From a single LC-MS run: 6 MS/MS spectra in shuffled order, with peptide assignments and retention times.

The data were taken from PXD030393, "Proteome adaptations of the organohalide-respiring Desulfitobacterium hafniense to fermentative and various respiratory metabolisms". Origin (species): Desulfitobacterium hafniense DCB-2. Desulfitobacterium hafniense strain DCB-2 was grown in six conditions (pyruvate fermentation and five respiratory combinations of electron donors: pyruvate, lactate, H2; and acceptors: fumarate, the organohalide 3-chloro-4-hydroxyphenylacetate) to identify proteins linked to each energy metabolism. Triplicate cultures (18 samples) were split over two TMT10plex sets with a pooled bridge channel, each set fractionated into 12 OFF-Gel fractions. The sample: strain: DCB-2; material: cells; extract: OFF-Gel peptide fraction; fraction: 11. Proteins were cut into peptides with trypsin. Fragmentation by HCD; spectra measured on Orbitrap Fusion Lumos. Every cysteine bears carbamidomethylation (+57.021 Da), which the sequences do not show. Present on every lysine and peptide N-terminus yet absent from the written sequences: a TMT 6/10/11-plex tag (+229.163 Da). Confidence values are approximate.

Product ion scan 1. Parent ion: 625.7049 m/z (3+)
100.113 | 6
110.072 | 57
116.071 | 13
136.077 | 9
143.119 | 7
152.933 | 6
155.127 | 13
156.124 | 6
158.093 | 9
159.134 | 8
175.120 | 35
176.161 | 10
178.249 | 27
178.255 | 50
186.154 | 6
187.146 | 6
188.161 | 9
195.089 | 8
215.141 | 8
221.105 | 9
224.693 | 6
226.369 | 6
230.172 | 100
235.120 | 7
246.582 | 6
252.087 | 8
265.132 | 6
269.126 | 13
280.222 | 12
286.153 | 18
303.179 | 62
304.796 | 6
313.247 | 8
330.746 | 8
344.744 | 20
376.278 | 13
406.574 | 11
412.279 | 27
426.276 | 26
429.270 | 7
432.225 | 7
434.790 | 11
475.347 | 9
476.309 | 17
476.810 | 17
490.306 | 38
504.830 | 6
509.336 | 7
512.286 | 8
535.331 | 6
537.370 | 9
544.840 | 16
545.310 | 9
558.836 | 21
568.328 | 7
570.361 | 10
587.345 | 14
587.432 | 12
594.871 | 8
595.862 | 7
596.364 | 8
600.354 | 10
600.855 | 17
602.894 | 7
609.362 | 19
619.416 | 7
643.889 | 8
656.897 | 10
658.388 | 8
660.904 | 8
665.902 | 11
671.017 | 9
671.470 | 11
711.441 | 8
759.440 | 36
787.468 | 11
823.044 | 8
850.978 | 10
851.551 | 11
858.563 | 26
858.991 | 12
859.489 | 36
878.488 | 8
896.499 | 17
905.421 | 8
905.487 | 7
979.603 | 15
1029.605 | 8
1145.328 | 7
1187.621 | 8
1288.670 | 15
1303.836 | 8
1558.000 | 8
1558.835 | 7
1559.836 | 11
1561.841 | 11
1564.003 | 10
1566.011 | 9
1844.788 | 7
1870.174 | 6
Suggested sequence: KTYQHTLLEQR (0.99)
Marked peaks:
110.07 imm H
136.08 imm Y
158.09 y1-NH3
175.12 y1
230.17 tag ion
286.15 y2-NH3
303.18 y2
344.74 b2^2
426.28 b3^2
432.23 y3
490.31 b4^2
545.31 y4
558.84 b5^2
587.43 b1
600.35 b6-H2O^2
609.36 b6^2
656.90 b7-H2O^2
658.39 y5
665.90 b7^2
759.44 y6
851.55 b3
878.49 y7-H2O
896.50 y7
979.60 b4
1187.62 y9
1288.67 y10
Retention time: 59.6 min

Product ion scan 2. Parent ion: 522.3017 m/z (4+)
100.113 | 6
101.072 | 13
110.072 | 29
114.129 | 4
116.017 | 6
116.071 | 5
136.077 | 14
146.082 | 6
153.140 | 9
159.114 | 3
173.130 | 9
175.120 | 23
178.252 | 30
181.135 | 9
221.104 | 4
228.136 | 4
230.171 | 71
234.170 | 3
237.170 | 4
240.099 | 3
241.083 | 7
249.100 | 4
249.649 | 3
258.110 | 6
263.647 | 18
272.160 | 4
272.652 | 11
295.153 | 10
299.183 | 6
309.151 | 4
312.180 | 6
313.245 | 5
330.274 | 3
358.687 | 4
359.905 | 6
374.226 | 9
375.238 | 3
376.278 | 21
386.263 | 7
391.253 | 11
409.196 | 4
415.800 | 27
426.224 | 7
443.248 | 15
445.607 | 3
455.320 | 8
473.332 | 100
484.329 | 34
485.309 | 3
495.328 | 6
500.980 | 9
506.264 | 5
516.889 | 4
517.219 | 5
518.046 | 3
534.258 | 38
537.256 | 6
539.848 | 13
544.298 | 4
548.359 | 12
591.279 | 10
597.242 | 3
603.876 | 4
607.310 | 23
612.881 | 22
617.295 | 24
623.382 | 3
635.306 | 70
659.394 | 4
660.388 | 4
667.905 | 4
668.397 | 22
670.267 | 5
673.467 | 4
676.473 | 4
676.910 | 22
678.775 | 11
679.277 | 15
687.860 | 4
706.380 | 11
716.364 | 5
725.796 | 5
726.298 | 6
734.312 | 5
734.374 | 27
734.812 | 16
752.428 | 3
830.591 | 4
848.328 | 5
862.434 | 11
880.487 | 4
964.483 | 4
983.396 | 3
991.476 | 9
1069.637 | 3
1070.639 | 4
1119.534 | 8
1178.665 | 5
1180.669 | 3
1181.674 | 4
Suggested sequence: GSCTVQEQHKPK (0.99)
Marked peaks:
101.07 imm Q
110.07 imm H
228.14 int(VQ)
230.17 tag ion
237.17 y2^2
240.10 int(QE-H2O)
258.11 int(QE)
374.23 b2
376.28 y1
415.80 y3^2
455.32 y2-H2O
473.33 y2
484.33 y4^2
495.33 int(HK)
506.26 a3
518.05 precursor-NH3^4
534.26 b3
539.85 y5-NH3^2
548.36 y5^2
603.88 y6-H2O^2
607.31 a4
612.88 y6^2
617.30 b4-H2O
623.38 int(QHK)
635.31 b4
667.91 y7-H2O^2
668.40 y7-NH3^2
676.91 y7^2
706.38 a5
716.36 b5-H2O
734.37 b5
752.43 int(EQHK)
830.59 y3
862.43 b6
991.48 b7
1119.53 b8
Retention time: 49.0 min

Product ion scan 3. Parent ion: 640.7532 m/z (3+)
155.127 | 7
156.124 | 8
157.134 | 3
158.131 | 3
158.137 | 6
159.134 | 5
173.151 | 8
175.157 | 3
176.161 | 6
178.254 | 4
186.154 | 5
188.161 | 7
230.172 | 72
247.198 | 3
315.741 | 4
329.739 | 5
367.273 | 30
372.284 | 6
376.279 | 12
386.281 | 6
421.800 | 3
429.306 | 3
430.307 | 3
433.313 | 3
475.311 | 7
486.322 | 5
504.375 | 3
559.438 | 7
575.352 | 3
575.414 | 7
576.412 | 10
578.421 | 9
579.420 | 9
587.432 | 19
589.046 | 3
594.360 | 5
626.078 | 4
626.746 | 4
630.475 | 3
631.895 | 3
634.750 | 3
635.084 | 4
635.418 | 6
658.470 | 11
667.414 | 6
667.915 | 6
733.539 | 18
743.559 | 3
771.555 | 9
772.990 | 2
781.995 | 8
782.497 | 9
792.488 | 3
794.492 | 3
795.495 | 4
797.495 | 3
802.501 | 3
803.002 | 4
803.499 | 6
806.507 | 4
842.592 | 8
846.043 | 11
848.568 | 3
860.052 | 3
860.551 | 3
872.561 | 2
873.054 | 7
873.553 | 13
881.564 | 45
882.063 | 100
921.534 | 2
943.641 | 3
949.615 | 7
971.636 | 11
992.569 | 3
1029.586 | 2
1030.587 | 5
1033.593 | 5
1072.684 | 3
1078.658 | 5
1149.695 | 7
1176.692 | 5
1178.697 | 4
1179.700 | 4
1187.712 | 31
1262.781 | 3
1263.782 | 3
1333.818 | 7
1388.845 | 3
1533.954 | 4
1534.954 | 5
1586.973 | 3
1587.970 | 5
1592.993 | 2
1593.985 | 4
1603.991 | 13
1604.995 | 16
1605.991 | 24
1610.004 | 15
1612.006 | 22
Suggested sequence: KALAETDKK (0.99)
Marked peaks:
230.17 tag ion
329.74 b2^2
367.27 y2^2
376.28 y1
386.28 b3^2
421.80 b4^2
475.31 y4^2
486.32 b5^2
559.44 a1
575.35 y6^2
587.43 b1
594.36 b7^2
630.48 a2
631.90 y7^2
634.75 precursor-H2O^3
635.08 precursor-NH3^3
635.42 precursor-NH3^3 M+1
658.47 b2
667.41 y8^2
667.92 y8^2 M+1
733.54 y2
743.56 a3
771.56 b3
772.99 b8^2
842.59 b4
848.57 y3
943.64 a5
949.62 y4
971.64 b5
1072.68 b6
1078.66 y5
1149.70 y6
1187.71 b7
1262.78 y7
1263.78 y7 M+1
1333.82 y8
Retention time: 60.8 min

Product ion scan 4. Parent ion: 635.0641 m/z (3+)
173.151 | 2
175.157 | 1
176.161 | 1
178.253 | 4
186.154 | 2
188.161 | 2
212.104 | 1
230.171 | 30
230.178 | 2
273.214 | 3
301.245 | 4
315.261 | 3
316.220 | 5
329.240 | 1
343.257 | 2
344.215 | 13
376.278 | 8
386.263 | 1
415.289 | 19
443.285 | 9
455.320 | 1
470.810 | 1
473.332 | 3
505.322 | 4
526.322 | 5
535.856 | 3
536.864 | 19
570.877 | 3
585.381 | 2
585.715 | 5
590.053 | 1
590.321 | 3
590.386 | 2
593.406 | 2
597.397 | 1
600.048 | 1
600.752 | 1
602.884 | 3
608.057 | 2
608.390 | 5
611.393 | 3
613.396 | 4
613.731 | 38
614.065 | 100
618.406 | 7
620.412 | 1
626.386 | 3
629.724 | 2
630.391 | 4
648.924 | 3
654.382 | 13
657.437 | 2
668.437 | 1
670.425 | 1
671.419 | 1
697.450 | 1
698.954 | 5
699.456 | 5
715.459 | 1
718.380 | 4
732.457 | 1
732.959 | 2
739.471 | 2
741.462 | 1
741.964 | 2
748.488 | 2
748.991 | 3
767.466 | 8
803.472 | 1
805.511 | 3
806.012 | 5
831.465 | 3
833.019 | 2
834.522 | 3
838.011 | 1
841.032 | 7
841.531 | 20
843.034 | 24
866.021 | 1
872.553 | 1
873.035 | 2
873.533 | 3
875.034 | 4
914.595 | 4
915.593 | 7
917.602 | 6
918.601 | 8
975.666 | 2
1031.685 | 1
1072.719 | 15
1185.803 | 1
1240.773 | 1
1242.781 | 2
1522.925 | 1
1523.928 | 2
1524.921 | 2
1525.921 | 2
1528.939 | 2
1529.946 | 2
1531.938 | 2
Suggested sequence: NVM(ox)QIPKLEK (0.99)
Marked peaks:
230.17 tag ion
316.22 a1
344.22 b1
376.28 y1
415.29 a2
443.29 b2
505.32 y2
526.32 b3-CH4SO
536.86 y5^2
590.32 b3
593.41 y6^2
613.73 precursor-CH4SO^3
618.41 y3
648.92 y7-NH3^2
654.38 b4-CH4SO
657.44 y7^2
697.45 int(PKLE)
718.38 b4
767.47 b5-CH4SO
803.47 a5
831.47 b5
975.67 y4
1072.72 y5
1185.80 y6
Retention time: 78.2 min

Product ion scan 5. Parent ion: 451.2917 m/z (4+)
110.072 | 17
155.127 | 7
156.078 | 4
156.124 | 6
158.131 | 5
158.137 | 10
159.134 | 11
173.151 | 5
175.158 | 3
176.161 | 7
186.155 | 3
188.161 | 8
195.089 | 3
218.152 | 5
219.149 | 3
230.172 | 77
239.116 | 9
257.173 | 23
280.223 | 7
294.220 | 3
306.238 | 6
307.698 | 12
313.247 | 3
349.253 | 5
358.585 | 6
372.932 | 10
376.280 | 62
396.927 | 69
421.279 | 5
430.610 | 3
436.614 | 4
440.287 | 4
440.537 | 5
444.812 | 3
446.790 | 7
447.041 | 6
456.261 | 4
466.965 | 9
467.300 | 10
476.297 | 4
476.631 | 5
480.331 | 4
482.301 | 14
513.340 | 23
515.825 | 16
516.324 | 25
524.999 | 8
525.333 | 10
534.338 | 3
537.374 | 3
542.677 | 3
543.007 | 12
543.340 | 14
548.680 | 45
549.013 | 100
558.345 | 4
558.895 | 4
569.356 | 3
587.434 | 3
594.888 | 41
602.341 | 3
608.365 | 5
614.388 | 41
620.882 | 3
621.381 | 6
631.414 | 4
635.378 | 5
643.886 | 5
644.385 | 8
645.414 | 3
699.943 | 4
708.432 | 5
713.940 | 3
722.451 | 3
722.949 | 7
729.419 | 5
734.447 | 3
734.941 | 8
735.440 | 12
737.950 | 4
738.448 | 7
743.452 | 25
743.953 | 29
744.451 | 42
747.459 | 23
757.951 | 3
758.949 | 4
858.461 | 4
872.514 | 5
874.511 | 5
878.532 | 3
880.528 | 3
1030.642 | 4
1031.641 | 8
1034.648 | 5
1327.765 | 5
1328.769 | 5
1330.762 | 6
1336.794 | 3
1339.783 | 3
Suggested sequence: KKEDTHK (0.98)
Marked peaks:
110.07 imm H
230.17 tag ion
257.17 y2^2
294.22 b1^2
307.70 y3^2
358.59 b3^3
376.28 y1
396.93 b4^3
430.61 b5^3
446.79 precursor-H2O^4
447.04 precursor-NH3^4
476.30 b6^3
476.63 b6^3 M+1
513.34 y2
537.37 b3^2
587.43 b1
594.89 b4^2
602.34 int(KED)
608.37 y6^2
614.39 y3
645.41 b5^2
713.94 b6^2
729.42 y4
858.46 y5
Retention time: 43.9 min

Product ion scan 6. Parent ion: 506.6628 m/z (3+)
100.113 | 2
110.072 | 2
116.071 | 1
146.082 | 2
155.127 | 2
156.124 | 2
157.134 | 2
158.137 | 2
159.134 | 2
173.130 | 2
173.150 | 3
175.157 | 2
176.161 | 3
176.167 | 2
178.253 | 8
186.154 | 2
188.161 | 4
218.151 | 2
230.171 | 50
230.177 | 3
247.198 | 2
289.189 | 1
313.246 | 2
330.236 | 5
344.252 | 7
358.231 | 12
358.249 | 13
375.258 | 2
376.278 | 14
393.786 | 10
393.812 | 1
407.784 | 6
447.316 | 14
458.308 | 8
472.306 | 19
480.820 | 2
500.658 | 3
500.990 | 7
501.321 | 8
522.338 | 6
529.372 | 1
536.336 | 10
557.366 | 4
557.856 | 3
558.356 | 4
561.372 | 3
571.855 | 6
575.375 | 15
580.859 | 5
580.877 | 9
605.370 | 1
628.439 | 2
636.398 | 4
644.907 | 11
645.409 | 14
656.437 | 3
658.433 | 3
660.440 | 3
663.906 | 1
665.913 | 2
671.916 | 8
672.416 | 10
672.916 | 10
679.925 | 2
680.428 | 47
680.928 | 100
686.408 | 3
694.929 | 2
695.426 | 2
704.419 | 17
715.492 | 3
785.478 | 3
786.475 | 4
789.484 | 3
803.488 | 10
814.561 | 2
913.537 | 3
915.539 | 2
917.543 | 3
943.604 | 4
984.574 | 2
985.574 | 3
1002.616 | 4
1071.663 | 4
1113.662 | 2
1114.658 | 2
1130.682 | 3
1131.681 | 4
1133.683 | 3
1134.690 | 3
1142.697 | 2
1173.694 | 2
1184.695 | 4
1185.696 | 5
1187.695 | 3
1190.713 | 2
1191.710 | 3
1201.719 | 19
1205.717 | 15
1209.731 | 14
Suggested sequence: QKVEQAK (0.99)
Marked peaks:
230.17 tag ion
330.24 a1
358.23 b1
358.25 b2^2
376.28 y1
407.78 b3^2
447.32 y2
472.31 b4^2
500.66 precursor-H2O^3
500.99 precursor-NH3^3
501.32 precursor-NH3^3 M+1
536.34 b5^2
557.37 y3-H2O
571.86 b6^2
575.38 y3
580.88 y6^2
686.41 y4-H2O
704.42 y4
715.49 b2
785.48 y5-H2O
803.49 y5
814.56 b3
943.60 b4
1071.66 b5
1142.70 b6
Retention time: 51.9 min